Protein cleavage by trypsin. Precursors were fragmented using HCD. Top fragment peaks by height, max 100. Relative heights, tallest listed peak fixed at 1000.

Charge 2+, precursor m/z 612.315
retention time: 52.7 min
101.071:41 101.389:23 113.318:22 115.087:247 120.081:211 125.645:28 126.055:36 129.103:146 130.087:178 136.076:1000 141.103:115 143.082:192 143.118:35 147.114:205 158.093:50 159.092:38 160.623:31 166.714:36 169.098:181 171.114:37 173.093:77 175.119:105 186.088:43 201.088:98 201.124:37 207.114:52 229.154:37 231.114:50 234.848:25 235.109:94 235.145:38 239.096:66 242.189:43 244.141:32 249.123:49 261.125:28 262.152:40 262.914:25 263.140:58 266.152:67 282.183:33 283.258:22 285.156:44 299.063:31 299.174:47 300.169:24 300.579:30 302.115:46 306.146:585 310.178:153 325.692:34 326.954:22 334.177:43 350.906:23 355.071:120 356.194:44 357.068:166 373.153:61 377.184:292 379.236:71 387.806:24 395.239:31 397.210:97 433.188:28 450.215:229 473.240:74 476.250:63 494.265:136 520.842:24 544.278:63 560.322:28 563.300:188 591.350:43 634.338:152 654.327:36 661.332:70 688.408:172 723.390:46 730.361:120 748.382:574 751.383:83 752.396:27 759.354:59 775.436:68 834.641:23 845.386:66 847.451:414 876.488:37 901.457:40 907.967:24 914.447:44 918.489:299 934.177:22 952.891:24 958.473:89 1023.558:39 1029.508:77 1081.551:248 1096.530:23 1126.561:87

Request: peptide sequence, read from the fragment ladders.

From precursor m/z 612.315 and charge 2+, the neutral mass comes to 1222.615 Da.

Starting from water plus a proton (19.018), the y series reads from the C-terminus:
y1 175.119: +156.101 = R
y2 262.152: +87.033 = S
y4 450.215: +188.063 = a mass that would fit G + M, or S + T
y5 563.300: +113.085 = L/I
y6 634.338: +71.038 = A
y7 748.382: +114.044 = N
y8 847.451: +99.069 = V
y9 918.489: +71.038 = A
y10 1081.551: +163.062 = Y
Beyond the last y ion, up to the whole peptide (MH+): 142.07 = a mass that would fit A + A

b series, N-terminal end first, starting from the mass of a proton (1.007):
b? 143.082: +142.075 = a mass that would fit A + A
b? 306.146: +163.064 = Y
b? 377.184: +71.038 = A
b? 476.250: +99.066 = V
b? 661.332: +185.082 = a mass that would fit A + N, or G + Q

Sequence with mass gaps: [142.075 Da]YAVNAL[188.063 Da]SR. Any L could be I.

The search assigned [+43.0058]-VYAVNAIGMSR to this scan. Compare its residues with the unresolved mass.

142.075 Da is [+43.0058]-V, whose residues add up to 142.074.
188.063 Da is GM, whose residues add up to 188.062.
The peptide's calculated mass is 1222.613 Da.

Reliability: 0.99
Peak assignments:
a1+	115.087
Y immonium	136.076
b1+	143.082
int(AV-CO)	143.118
y1-NH3+	158.093
int(AV)	171.114
y1+	175.119
int(NA)	186.088
int(YA-CO)	207.114
int(YA)	235.109
y2-H2O+	244.141
y2+	262.152
int(AVN)	285.156
int(NAI)	299.174
b2+	306.146
int(YAV)	334.177
int(AVNA)	356.194
b3+	377.184
y4-NH3+	433.188
y4+	450.215
b4+	476.250
y5+	563.300
y6+	634.338
b6+	661.332
y7+	748.382
y8+	847.451
y9-NH3+	901.457
y9+	918.489
y10+	1081.551